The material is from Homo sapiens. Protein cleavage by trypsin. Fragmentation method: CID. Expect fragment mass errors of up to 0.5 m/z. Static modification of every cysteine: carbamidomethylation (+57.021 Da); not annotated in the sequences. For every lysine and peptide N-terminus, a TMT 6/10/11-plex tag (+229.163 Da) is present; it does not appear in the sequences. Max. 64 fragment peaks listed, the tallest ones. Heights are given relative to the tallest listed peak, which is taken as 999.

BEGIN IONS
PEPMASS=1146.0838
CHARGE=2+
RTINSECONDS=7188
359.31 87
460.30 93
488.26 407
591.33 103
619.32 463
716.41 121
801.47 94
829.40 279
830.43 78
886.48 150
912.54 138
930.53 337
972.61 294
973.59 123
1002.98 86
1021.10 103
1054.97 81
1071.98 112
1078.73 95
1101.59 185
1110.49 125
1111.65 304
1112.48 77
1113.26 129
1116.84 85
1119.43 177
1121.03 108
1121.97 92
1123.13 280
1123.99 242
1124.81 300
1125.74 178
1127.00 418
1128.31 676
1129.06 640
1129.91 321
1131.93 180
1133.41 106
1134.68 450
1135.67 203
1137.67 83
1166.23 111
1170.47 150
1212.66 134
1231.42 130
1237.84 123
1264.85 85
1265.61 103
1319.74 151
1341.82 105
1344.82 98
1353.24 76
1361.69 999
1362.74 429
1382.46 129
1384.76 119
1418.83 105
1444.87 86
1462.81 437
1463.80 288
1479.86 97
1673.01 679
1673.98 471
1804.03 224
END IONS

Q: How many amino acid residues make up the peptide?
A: Its length is 17 residues.

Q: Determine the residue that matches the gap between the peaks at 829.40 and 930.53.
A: Observed 101.13, residue mass 101.05, matched to threonine (T).

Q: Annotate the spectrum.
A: 972.61 y8; 1101.59 y9; 1361.69 y11; 1462.81 y12; 1673.01 y14; 1804.03 y15; 359.31 b1; 488.26 b2; 619.32 b3; 716.41 b4; 829.40 b5; 930.53 b6; 1319.74 b9; 912.54 b6-H2O; 460.30 a2; 591.33 a3; 801.47 a5; 830.43 b5 iso1; 973.59 y8 iso1; 1362.74 y11 iso1; 1463.80 y12 iso1; 1673.98 y14 iso1

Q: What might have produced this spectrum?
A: EEMPITPYECPLLNSLR 0.99